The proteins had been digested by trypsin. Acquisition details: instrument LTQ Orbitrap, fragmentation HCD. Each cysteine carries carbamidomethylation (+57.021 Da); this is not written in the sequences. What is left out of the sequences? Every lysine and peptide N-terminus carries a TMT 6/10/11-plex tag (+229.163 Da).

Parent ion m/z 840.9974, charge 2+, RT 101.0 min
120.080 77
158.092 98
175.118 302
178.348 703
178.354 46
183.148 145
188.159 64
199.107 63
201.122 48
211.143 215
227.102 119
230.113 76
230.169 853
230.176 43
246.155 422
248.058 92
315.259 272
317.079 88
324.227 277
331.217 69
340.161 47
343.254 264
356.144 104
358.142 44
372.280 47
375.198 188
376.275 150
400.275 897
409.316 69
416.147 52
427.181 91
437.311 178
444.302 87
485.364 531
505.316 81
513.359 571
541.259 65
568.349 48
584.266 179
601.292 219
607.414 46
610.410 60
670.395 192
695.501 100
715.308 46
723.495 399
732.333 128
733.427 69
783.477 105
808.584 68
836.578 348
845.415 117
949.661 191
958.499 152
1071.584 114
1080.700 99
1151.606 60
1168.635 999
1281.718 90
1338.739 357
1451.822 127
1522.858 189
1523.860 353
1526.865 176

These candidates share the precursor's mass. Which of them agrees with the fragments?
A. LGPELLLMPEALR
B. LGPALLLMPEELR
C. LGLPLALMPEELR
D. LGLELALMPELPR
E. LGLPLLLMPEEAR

It's E: LGLPLLLMPEEAR. Matched b and y ions stand at 5 for A, 5 for B, 11 for C, 7 for D and 19 for E.

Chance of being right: 0.99
Annotation: 175.118 [y1] | 246.155 [y2] | 375.198 [y3] | 601.292 [y5] | 732.333 [y6] | 845.415 [y7] | 958.499 [y8] | 1071.584 [y9] | 1168.635 [y10] | 1281.718 [y11] | 1338.739 [y12] | 343.254 [b1] | 400.275 [b2] | 513.359 [b3] | 610.410 [b4] | 723.495 [b5] | 836.578 [b6] | 949.661 [b7] | 1080.700 [b8] | 158.092 [y1-NH3] | 584.266 [y5-NH3] | 715.308 [y6-NH3] | 1151.606 [y10-NH3] | 315.259 [a1] | 372.280 [a2] | 485.364 [a3] | 695.501 [a5] | 808.584 [a6] | 183.148 [LP-CO internal] | 199.107 [PE-CO internal] | 211.143 [LP internal] | 227.102 [PE internal] | 324.227 [LPL internal] | 356.144 [PEE internal] | 358.142 [MPE internal] | 427.181 [PEEA internal] | 437.311 [LPLL internal] | 568.349 [PLLLM internal] | 230.169 [cleaved tag]